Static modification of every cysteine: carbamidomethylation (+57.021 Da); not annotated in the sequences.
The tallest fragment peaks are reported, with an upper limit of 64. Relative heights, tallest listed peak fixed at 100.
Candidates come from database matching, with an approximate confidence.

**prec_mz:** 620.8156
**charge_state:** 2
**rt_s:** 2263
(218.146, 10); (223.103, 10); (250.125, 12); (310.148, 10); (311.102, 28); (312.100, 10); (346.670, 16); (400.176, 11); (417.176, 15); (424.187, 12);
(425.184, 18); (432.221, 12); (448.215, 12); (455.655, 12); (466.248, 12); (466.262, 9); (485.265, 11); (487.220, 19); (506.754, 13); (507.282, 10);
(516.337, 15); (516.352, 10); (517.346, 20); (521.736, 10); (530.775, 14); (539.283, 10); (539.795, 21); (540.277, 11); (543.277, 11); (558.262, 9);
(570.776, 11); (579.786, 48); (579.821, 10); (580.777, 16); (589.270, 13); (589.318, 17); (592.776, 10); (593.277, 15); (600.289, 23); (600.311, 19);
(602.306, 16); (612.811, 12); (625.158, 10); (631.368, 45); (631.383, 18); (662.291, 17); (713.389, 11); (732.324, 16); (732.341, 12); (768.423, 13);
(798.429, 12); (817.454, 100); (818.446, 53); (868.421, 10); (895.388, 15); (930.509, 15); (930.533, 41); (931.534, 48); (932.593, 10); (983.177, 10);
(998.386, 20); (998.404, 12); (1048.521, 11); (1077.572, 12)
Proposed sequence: YM(ox)IWDKGLAK - 0.99
Chemical formula: C58H89N13O15S | Calculated mass: 1239.6322 Da | Error: -12.5 ppm | Share of listed intensity explained: 27% | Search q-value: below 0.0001 | Neutral mass: 1239.617 Da | Order taken from the database: K6-L8, A9-K10
Fragment matches:
* 218.15 = y2
* 516.35 = y5
* 631.38 = y6
* 817.45 = y7
* 930.53 = y8
* 1077.57 = y9
* 539.28 = y9^2+
* 311.10 = b2
* 424.19 = b3
* 530.78 = y9-NH3^2+
* 931.53 = y8 M+1

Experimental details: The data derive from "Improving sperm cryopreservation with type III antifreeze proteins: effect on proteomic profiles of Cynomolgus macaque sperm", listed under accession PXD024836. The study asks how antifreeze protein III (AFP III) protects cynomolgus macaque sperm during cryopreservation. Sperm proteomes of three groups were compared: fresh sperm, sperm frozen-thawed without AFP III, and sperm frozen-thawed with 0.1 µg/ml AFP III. Conditions of this sample: organism: Macaca fascicularis; material: sperm. Proteolysis was carried out with trypsin. These spectra were measured on timsTOF Pro.